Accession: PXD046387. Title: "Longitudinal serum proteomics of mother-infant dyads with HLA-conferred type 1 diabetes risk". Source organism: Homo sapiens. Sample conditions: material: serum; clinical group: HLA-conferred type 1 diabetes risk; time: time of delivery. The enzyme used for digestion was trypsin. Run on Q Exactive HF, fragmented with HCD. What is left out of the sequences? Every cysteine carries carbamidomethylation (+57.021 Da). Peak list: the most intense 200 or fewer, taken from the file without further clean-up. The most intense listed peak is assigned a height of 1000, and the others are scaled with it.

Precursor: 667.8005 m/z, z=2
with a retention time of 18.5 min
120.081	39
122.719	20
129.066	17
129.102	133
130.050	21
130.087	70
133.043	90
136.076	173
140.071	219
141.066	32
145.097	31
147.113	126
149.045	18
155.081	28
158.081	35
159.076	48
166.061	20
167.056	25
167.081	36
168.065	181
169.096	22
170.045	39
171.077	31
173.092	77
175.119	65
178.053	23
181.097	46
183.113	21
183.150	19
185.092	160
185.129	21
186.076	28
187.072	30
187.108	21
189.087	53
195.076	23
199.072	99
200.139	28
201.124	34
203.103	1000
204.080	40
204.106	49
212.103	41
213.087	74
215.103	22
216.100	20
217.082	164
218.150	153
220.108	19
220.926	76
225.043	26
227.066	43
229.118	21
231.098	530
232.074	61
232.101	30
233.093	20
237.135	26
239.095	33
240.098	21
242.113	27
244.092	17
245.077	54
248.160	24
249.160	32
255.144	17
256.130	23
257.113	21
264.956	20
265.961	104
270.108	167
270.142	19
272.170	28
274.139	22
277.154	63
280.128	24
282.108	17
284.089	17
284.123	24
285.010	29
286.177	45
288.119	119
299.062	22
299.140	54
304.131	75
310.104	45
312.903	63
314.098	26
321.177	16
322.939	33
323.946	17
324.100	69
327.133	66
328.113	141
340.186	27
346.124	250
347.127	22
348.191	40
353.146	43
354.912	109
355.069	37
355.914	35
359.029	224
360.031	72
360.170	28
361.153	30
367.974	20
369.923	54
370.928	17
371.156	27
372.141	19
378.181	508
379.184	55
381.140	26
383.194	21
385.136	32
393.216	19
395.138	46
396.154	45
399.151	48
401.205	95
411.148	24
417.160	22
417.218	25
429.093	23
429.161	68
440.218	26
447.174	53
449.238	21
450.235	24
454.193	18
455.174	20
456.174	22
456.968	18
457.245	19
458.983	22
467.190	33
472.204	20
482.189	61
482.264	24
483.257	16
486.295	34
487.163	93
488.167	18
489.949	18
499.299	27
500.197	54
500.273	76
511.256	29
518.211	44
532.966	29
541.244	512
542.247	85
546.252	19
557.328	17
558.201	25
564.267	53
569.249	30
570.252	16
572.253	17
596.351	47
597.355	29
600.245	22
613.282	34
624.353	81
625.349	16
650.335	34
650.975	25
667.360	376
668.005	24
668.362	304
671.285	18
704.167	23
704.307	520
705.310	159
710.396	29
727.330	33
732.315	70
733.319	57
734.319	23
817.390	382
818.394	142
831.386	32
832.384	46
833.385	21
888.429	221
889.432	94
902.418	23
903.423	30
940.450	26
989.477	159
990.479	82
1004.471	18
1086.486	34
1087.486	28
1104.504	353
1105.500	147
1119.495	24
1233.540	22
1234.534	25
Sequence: TEDTALYYCAK
Confidence: 0.99
Modifications: only the fixed ones; Monoisotopic mass: 1333.5860 Da; Bonds covered: 10 of 10; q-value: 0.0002; Observed mass: 1333.586 Da; Residues whose order the peaks leave open: none
Matched peaks: 203.103 = a2 | 231.098 = b2 | 704.307 = y5 | 541.244 = y4 | 378.181 = y3 | 817.390 = y6 | 1104.504 = y9 | 346.124 = b3 | 888.429 = y7 | 136.076 = Y immonium | 270.108 = internal-DTA-H2O | 217.082 = internal-DT | 705.310 = y5 13C | 989.477 = y8 | 218.150 = y2 | 1105.500 = y9 13C | 818.394 = y6 13C | 328.113 = b3-H2O | 129.102 = y1-H2O | 147.113 = y1 | 288.119 = internal-DTA | 199.072 = internal-DT-H2O | 401.205 = internal-DTAL | 889.432 = y7 13C | 487.163 = internal-YYC | 133.043 = C(cam) immonium | 542.247 = y4 13C | 990.479 = y8 13C | 173.092 = internal-TA | 213.087 = b2-H2O | 130.087 = y1-NH3 | 324.100 = internal-YC | 429.161 = b4-H2O | 327.133 = internal-YY | 277.154 = internal-LY | 232.074 = internal-CA | 379.184 = y3 13C | 245.077 = internal-ED | 299.140 = internal-YY-CO | 500.197 = b5-H2O | 447.174 = b4 | 189.087 = internal-DT-CO | 204.106 = a2 13C | 395.138 = internal-YCA | 286.177 = internal-TAL | 518.211 = b5 | 227.066 = internal-ED-H2O | 204.080 = internal-CA-CO | 348.191 = internal-ALY | 1086.486 = y9-H2O | 201.124 = y2-NH3 | 613.282 = b6-H2O | 249.160 = internal-LY-CO | 145.097 = internal-TA-CO | 232.101 = b2 13C | 361.153 = y3-NH3 | 511.256 = internal-ALYY | 155.081 = internal-TA-H2O | 360.170 = y3-H2O | 1087.486 = y9-H2O 13C | 200.139 = y2-H2O | 440.218 = internal-LYY | 558.201 = internal-YYCA | 1234.534 = y10 13C | 600.245 = internal-LYYC | 347.127 = b3 13C | 1233.540 = y10 | 417.160 = internal-EDTA | 185.129 = internal-AL | 449.238 = internal-TALY | 488.167 = internal-YYC 13C